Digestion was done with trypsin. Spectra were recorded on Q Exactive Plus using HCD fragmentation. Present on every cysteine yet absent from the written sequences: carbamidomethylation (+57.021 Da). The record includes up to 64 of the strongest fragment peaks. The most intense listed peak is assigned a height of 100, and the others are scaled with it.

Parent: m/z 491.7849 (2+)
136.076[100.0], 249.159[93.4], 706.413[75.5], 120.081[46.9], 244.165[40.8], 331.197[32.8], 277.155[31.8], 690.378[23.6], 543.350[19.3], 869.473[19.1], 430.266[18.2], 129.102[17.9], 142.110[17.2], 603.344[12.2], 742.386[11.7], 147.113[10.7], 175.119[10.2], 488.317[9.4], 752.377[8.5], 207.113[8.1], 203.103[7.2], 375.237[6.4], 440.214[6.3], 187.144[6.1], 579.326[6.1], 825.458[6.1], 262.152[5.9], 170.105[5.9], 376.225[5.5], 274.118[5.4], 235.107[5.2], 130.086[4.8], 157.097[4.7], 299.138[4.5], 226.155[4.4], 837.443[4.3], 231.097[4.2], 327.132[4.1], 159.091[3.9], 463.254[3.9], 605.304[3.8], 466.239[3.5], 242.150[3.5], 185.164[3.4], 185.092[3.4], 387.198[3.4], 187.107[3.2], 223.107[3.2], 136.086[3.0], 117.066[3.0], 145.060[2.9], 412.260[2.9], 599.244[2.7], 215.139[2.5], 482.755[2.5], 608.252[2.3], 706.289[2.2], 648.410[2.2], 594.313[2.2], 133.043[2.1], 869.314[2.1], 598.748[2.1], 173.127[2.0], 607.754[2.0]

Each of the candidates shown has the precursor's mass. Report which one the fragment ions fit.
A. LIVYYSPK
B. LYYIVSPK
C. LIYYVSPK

Answer: B
b and y ion matches: 4 for A, 9 for B and 5 for C.

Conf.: 99%
Marked peaks: y1-H2O (129.102), y1-NH3 (130.086), imm Y (136.076), y1 (147.113), int(SP-CO) (157.097), int(SP) (185.092), int(VS) (187.107), y2-H2O (226.155), y2 (244.165), a2 (249.159), b2 (277.155), int(YY-CO) (299.138), int(YY) (327.132), y3 (331.197), int(YIV) (376.225), y4-H2O (412.260), y4 (430.266), b3 (440.214), int(YIVS) (463.254), y5 (543.350), y6 (706.413), y7 (869.473)
Apparently also in the isolation window: GSFSDIISR/2 at m/z 491.25, with b2 (145.060), y1 (175.119), y2 (262.152), y3 (375.237), y4 (488.317), y5 (603.344), y6 (690.378), y7 (837.443)